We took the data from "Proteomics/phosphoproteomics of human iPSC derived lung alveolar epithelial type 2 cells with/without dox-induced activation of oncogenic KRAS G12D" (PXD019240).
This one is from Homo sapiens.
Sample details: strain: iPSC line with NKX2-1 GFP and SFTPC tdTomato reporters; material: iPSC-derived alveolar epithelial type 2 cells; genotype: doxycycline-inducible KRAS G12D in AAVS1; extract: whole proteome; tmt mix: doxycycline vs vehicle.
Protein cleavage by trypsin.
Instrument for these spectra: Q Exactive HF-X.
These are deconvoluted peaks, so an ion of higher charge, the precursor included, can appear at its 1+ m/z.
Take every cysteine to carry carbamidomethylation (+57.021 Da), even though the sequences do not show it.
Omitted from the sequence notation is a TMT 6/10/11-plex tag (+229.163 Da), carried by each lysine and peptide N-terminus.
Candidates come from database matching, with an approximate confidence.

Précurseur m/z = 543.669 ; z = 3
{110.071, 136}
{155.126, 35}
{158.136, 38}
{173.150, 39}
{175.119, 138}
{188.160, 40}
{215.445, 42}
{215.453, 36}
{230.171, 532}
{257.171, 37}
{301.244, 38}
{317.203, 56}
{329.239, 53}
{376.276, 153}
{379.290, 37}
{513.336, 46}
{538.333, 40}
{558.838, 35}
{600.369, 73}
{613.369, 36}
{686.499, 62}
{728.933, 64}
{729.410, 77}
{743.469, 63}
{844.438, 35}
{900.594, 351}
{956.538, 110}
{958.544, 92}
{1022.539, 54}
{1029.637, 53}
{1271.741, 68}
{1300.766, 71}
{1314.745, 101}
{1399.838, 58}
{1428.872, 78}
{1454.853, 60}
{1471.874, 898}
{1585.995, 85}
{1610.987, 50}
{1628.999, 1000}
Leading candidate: VKVDESHK (very strong)
Modifications: only the fixed ones
Elemental formula: C64[13C]12H128N15[15N]3O20
Explained intensity: 54%
Bonds covered: 7 of 7
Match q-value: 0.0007
Protein: Kinectin (KTN1, Q86UP2)
Location: 1166-1173
Taxon: Homo sapiens
Residues whose order the peaks leave open: none
Peak assignments:
prec: 1628.999
cleaved tag: 230.171
b4: 900.594
y1: 376.276
H immonium: 110.071
y4: 729.410
y3: 600.369
y7: 1300.766
b2: 686.499
b1: 329.239
b5: 1029.637
y2: 513.336
a1: 301.244
y2^2: 257.171
y5: 844.438
b6^2: 558.838